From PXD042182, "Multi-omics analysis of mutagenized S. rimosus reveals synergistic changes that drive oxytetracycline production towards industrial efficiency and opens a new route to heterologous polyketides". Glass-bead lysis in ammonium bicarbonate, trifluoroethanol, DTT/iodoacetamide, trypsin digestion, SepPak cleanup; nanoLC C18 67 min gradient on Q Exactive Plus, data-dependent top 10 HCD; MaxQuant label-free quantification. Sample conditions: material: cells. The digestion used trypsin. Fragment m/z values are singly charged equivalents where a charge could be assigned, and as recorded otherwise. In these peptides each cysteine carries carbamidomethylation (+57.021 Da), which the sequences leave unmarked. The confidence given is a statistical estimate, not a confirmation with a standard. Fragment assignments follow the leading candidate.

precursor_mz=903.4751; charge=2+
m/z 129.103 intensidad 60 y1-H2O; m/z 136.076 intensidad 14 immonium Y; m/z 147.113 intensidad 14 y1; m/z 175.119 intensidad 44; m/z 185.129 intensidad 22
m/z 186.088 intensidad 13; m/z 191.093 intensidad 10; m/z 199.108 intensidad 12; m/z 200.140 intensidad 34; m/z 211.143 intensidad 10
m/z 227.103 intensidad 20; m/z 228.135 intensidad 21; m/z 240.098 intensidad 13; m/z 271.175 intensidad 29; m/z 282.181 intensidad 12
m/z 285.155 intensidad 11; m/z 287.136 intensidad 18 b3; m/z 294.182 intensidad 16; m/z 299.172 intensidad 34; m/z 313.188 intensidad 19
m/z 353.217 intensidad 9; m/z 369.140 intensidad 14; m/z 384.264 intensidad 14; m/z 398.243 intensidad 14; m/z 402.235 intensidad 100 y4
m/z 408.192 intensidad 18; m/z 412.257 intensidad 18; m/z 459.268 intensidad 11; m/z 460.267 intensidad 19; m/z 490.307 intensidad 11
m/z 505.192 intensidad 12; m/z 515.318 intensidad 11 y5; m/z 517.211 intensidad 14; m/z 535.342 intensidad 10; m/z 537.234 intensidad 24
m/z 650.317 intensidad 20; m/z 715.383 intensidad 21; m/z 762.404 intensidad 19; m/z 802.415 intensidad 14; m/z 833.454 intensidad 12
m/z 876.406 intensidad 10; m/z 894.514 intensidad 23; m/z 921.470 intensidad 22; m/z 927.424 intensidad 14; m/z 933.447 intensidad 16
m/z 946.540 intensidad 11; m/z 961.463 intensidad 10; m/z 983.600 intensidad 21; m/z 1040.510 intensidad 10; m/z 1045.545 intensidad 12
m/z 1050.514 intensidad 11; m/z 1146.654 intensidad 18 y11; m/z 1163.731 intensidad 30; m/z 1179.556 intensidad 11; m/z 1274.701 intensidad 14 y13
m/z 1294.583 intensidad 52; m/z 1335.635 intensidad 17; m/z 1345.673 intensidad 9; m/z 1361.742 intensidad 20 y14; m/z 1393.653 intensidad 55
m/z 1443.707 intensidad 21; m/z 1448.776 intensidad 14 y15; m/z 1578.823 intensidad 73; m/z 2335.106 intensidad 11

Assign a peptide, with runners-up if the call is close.
ATNASSGAYGLVQALPGTK - confident, 98%

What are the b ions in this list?
b3.

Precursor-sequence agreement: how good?
The error is +2.1 ppm, given a calculated m/z of 903.4732.